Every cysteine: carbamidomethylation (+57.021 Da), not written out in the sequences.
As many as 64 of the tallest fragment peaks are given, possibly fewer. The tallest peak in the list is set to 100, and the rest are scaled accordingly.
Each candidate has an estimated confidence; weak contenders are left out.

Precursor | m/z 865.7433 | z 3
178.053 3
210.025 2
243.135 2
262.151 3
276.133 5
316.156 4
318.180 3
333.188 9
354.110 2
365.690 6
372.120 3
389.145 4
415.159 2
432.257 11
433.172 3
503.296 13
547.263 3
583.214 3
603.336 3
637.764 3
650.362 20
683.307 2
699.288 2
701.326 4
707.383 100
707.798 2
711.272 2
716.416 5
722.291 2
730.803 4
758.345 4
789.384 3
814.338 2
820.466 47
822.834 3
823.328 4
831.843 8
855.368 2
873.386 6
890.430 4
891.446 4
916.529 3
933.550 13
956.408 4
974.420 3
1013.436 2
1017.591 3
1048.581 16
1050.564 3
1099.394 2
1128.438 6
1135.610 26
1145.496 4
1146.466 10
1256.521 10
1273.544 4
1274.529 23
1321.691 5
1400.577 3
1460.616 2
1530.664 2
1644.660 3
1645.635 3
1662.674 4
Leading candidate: EGYTIHGN[Deamidated]TGDQWSDLLGFAVASR, probability 0.99
Molecular formula: C114H167N31O39 | Mass error: +1.7 ppm | Cleavages seen: 16 of 23 | Observed mass: 2594.208 Da | Residues the ladder does not order: E1-H6, G10-D11, S23-R24
Marked peaks:
y2: 262.15
int. GFA: 276.13
int. LGF: 318.18
y3: 333.19
int. WSD: 389.15
y4: 432.26
b4-18: 433.17
y5: 503.30
b12^2: 637.76
y6: 650.36
b6-18: 683.31
b6: 701.33
y7: 707.38
b13-17^2: 722.29
b13^2: 730.80
b7: 758.35
y8: 820.47
b15-18^2: 822.83
b15-17^2: 823.33
b15^2: 831.84
b8-18: 855.37
b8: 873.39
y9-17: 916.53
y9: 933.55
b9-18: 956.41
b9: 974.42
b10-18: 1013.44
y10: 1048.58
y11: 1135.61
b11: 1146.47
b12-18: 1256.52
b12: 1274.53
y12: 1321.69
b13: 1460.62
b15-18: 1644.66
b15-17: 1645.64
b15: 1662.67

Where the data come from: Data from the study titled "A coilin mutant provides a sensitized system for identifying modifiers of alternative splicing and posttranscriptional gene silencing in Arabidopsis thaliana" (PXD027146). Source species: Arabidopsis thaliana. Sample details: strain: Col-0; material: seedlings; time: 2 weeks old. Enzymatic digestion was performed using trypsin. The instrument in this experiment was Q Exactive; ions were fragmented by HCD.